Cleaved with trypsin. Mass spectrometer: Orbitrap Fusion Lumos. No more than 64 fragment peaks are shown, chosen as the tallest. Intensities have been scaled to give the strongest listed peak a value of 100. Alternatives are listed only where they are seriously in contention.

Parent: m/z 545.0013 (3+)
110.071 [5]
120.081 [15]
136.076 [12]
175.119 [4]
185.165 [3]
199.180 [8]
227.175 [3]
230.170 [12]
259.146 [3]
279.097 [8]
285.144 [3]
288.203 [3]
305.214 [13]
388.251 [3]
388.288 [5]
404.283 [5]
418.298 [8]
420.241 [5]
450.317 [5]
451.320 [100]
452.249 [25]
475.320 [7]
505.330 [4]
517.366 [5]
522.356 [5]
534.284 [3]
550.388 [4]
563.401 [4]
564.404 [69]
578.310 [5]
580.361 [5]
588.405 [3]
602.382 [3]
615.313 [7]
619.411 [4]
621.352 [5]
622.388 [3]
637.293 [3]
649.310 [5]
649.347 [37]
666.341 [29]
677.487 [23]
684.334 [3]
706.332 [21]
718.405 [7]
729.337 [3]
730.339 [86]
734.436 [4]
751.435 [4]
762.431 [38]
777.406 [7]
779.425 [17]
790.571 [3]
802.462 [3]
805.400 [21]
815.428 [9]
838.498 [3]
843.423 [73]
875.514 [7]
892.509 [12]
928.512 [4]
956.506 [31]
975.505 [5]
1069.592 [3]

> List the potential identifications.
(tmtpro)-M(ox)YDLLLLK(tmtpro), secure

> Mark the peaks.
451.320,y(1)
730.339,b(3)
843.423,b(4)
564.404,y(2)
956.506,b(5)
666.341,b(3)-CH4SO
452.249,b(1)
677.487,y(3)
779.425,b(4)-CH4SO
305.214,tag ion
136.076,imm Y
892.509,b(5)-CH4SO
815.428,a(4)
199.180,internal-LL-CO
279.097,internal-YD
615.313,b(2)
928.512,a(5)
227.175,internal-LL
1069.592,b(6)
790.571,y(4)